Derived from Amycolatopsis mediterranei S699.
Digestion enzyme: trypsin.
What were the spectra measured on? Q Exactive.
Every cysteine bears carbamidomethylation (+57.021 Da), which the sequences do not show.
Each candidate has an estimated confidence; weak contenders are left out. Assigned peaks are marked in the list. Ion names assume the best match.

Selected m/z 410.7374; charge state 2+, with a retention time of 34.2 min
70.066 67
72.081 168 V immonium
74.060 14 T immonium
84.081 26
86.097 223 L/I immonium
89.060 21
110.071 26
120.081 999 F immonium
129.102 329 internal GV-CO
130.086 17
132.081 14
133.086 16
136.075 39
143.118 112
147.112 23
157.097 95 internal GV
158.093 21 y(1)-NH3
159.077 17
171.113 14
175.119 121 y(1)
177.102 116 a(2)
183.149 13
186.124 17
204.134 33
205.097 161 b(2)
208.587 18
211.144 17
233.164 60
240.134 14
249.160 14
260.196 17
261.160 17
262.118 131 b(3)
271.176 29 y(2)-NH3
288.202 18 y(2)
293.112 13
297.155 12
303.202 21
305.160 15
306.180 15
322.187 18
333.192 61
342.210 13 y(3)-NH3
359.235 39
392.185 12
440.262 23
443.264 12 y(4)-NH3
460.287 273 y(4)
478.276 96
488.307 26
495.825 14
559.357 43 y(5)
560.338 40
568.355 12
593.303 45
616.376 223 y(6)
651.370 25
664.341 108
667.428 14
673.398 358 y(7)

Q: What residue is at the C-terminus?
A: Arginine (R).

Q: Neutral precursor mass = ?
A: In daltons, 819.460, from (m/z − 1.00728) × 2.

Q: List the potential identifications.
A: FGGVTALR
How sure: 0.99
Lower-ranked matches: -

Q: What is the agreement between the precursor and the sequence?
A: Computed m/z 410.7374, giving 0.0 ppm error.

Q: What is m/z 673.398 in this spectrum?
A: The m/z 673.398 peak is y(7), meaning the last 7 residues (GGVTALR), charge 1+.

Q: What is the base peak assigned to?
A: Peak m/z 120.081 -> F immonium: the immonium ion of phenylalanine.